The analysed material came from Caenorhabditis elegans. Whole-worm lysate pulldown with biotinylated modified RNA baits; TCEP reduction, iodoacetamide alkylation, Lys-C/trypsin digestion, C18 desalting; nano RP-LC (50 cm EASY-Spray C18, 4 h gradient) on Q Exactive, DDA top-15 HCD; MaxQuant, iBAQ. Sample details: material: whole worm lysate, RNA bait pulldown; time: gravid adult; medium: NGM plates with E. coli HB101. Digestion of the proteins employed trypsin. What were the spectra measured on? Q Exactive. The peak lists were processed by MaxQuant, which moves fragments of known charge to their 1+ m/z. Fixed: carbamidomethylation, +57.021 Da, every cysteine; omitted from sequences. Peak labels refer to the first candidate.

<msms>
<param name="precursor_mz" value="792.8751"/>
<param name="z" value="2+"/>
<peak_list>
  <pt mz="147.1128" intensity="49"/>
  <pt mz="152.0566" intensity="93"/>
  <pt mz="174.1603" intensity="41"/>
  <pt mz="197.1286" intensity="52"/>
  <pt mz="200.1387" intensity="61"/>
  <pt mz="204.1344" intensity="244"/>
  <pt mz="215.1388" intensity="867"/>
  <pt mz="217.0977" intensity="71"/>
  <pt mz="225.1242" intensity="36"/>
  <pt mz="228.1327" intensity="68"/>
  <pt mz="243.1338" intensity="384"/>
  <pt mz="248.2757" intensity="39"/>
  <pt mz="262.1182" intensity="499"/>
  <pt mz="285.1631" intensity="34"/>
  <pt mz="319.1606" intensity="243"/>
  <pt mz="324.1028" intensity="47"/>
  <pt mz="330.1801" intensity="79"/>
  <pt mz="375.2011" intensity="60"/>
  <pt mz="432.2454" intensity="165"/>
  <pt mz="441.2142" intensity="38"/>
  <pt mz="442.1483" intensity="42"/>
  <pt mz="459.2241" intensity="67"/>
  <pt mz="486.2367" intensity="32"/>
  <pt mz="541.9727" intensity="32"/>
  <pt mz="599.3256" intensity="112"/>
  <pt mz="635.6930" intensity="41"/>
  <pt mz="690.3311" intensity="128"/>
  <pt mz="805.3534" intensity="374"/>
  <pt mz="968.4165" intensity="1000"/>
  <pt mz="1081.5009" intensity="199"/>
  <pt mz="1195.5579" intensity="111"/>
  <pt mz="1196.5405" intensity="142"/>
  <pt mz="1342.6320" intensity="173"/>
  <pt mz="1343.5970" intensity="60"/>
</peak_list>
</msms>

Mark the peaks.
147.1128 is y1 | 204.1344 is y2 | 319.1606 is y3 | 432.2454 is y4 | 690.3311 is y6 | 805.3534 is y7 | 968.4165 is y8 | 1081.5009 is y9 | 1195.5579 is y10 | 243.1338 is b2 | 225.1242 is b2-H2O | 486.2367 is b4-H2O | 599.3256 is b5-H2O | 215.1388 is a2 | 200.1387 is internal NL-CO | 228.1327 is internal NL | 262.1182 is internal FN | 375.2011 is internal IFN

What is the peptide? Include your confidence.
EIFNLYDEELDGK
Reliability: almost certain

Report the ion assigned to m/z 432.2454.
The identity of the m/z 432.2454 peak is y4: the last 4 residues (LDGK), charge 1+.